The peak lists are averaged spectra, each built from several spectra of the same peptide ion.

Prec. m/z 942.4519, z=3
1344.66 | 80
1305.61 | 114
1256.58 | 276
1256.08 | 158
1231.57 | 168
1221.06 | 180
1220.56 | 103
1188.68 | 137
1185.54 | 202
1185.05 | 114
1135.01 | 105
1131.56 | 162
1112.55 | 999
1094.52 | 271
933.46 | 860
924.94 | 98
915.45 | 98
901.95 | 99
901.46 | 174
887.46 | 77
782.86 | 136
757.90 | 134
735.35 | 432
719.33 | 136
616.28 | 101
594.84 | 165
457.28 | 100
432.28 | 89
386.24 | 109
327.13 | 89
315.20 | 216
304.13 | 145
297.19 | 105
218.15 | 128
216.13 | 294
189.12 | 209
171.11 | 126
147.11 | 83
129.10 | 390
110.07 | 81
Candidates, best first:
  SKVAATC(cam)DYSAEVVLHGDNFNDTIAK (highly likely, 90%)
Chemical formula: C121H189N33O43S | Calculated mass: 2824.3338 Da | Matched intensity: 45%
Peak identities:
1344.66 | 80 "y12"
1305.61 | 114 "y24^2"
1256.58 | 276 "y23^2 M+1"
1256.08 | 158 "y23^2"
1231.57 | 168 "y11"
1221.06 | 180 "y22^2 M+1"
1220.56 | 103 "y22^2"
1188.68 | 137 "?"
1185.54 | 202 "y21^2 M+1"
1185.05 | 114 "y21^2"
1135.01 | 105 "?"
1131.56 | 162 "?"
1112.55 | 999 "?"
1094.52 | 271 "y10"
933.46 | 860 "?"
924.94 | 98 "?"
915.45 | 98 "y17^2"
901.95 | 99 "?"
901.46 | 174 "?"
887.46 | 77 "?"
782.86 | 136 "?"
757.90 | 134 "?"
735.35 | 432 "?"
719.33 | 136 "?"
616.28 | 101 "y11^2"
594.84 | 165 "?"
457.28 | 100 "b5"
432.28 | 89 "y4"
386.24 | 109 "b4"
327.13 | 89 "?"
315.20 | 216 "b3"
304.13 | 145 "?"
297.19 | 105 "b3-H2O"
218.15 | 128 "y2"
216.13 | 294 "b2"
189.12 | 209 "?"
171.11 | 126 "?"
147.11 | 83 "y1"
129.10 | 390 "y1-H2O"
110.07 | 81 "immonium H"

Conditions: Sample species: Escherichia coli. Fragmentation mode: HCD.